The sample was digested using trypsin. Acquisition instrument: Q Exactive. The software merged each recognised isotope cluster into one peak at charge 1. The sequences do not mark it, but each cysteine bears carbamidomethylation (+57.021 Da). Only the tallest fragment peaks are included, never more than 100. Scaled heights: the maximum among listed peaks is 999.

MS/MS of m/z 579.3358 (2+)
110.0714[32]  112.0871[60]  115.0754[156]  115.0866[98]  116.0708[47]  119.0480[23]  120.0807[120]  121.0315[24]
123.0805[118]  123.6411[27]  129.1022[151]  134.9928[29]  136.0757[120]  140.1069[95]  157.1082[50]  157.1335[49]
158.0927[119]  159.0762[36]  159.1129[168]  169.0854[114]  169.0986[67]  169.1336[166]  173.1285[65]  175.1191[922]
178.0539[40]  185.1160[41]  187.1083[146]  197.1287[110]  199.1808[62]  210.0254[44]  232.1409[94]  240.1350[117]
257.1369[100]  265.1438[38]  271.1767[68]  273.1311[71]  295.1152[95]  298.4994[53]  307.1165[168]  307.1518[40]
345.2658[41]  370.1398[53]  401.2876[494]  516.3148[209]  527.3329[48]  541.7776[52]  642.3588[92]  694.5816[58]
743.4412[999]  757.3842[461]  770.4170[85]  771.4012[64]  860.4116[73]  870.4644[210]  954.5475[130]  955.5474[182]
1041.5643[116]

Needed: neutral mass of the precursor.
From (m/z − 1.00728) × 2 we get 1156.657 Da.

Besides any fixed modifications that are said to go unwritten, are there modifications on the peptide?
Modifications to report: none.

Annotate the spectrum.
175.1191 = y1, 401.2876 = y3, 516.3148 = y4, 187.1083 = b2, 527.3329 = b5, 642.3588 = b6, 757.3842 = b7, 870.4644 = b8, 157.1082 = y1-H2O, 158.0927 = y1-NH3, 271.1767 = y2-NH3, 770.4170 = y6-NH3, 1041.5643 = y9-NH3, 169.0986 = b2-H2O, 240.1350 = b3-H2O, 159.1129 = a2, 159.0762 = int. SA, 112.0871 = immonium R-NH3

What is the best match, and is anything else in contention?
VSAIRDDLIR
How sure: high, 99%

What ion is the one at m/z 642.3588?
Peak m/z 642.3588 -> b6: the first 6 residues (VSAIRD), charge 1+.